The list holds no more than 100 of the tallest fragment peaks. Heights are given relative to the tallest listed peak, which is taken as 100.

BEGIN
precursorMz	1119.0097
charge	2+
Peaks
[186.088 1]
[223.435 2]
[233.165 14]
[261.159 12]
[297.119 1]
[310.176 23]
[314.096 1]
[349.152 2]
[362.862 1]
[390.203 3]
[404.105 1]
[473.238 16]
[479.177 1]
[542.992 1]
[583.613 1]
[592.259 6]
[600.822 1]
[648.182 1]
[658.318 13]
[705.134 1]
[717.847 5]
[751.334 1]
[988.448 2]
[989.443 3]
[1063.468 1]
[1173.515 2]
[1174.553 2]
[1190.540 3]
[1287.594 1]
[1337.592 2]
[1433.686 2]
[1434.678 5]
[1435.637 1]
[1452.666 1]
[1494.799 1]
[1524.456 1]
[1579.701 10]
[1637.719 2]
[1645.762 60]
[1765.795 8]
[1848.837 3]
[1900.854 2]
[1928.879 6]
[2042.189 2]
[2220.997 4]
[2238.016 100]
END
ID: LFESDPDNRVNYEGQYYK
Match probability: 90%
Next best: none found
Elemental formula: C100H141N25O34
Error: -1.1 ppm
Explained intensity: 49%
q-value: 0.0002
Source protein: Luciferase-like monooxygenase family protein (NVIE_015060, A0A060HKE5)
Protein positions: 139-156
Species: Nitrososphaera viennensis
Precursor neutral mass: 2236.005 Da
Fragment assignments:
310.176  y2
473.238  y3
658.318  y5
1433.686  y11
1645.762  y13
261.159  b2
390.203  b3
592.259  b5
1287.594  b11
1579.701  b13
233.165  a2
186.088  internal-GQ
349.152  internal-GQY
479.177  internal-FESD

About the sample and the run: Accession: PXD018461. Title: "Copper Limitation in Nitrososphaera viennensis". The sample was taken from Nitrososphaera viennensis EN76. Recorded for this sample: strain: EN76; material: cells; treatment: copper limitation (TETA chelator); time: 13 days; extract: TRIzol protein extract. For digestion, trypsin was used. The mass spectrometer was Q Exactive Plus. Note that fragments of known charge are reported as if singly charged.